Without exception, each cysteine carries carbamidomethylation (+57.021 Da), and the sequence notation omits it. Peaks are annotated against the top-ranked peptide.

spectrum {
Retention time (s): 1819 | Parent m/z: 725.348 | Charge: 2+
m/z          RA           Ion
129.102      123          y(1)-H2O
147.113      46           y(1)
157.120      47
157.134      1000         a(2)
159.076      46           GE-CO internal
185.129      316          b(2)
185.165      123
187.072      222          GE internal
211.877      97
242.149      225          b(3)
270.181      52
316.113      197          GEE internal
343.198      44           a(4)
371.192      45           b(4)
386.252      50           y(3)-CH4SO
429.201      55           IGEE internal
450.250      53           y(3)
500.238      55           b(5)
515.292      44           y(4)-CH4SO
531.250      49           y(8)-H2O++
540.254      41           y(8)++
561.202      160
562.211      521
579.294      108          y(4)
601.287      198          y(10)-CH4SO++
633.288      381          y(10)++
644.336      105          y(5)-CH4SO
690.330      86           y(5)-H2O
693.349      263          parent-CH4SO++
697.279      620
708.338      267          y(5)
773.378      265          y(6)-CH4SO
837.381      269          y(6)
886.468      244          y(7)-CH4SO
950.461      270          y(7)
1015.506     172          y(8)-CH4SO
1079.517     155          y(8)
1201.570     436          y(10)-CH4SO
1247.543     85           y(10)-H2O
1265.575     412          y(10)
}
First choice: AIGEELEEEM(+15.99)RK, almost certain, 99%
Calculated monoisotopic mass: 1448.6817 Da; Intensity explained: 80%; Precursor neutral mass: 1448.681 Da; Residues the ladder does not order: A1-I2, M10-R11

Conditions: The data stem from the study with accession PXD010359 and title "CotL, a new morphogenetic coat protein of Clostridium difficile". Species sampled: Clostridioides difficile 630. Conditions of this sample: strain: 630; material: spores; extract: total spore proteins, urea 8 M. The peptides result from digestion with trypsin. Instrument = Q Exactive HF; fragmentation = HCD.